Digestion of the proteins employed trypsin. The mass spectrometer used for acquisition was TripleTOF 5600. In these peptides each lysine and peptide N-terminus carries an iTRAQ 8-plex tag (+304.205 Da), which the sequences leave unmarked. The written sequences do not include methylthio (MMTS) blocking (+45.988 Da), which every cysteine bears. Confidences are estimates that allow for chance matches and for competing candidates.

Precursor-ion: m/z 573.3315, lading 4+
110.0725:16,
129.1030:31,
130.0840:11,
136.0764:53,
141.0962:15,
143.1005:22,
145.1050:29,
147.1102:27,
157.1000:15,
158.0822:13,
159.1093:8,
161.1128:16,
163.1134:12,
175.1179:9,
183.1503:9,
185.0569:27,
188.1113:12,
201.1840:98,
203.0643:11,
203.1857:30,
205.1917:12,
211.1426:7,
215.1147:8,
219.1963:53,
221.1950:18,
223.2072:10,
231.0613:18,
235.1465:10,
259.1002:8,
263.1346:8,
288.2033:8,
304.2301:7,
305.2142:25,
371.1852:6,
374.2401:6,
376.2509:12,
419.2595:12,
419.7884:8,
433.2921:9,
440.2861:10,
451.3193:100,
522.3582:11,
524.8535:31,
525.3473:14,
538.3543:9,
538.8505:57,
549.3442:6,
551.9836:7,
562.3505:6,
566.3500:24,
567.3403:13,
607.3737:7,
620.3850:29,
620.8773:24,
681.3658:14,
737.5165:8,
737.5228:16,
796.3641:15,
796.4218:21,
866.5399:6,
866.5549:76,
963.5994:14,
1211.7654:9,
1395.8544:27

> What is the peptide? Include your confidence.
- KEPLYVGVDDDK (firm, 99%)

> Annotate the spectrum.
Y immonium (136.0764), intact tag (305.2142), y1+ (451.3193), b4++ (538.8505), y2+ (566.3500), b5++ (620.3850), y3+ (681.3658), b1+ (737.5165), b2+ (866.5549), b3+ (963.5994), b7+ (1395.8544)

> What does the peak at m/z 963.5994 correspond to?
The ion b3+ gives the peak at m/z 963.5994; it corresponds to the first 3 residues (KEP), charge 1+.

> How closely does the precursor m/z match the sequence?
The error is -0.7 ppm relative to the theoretical m/z of 573.3319.

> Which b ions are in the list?
b1, b2, b3, b4, b5 and b7.

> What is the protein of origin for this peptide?
ATP-dependent RNA helicase DDX18 (DDX18, Q9NVP1), residues 381 to 392.